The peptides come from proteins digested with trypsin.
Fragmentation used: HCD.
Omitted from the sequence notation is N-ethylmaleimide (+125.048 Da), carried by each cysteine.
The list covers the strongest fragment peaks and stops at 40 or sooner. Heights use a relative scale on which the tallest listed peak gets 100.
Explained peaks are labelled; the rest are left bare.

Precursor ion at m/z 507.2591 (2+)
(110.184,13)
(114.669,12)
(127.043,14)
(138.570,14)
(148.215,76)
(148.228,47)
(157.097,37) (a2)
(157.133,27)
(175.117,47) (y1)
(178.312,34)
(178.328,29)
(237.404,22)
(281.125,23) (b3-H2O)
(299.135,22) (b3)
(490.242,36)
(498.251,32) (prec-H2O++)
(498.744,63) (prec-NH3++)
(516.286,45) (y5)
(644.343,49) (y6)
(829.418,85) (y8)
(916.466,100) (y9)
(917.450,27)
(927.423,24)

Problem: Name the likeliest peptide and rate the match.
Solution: PSNAQANGVR, 0.99

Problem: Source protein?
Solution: Profilin (FGENESH: predicted gene_10.13, A0A061AKI4, Rhodotorula toruloides), residues 53 to 62.

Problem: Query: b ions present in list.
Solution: b3.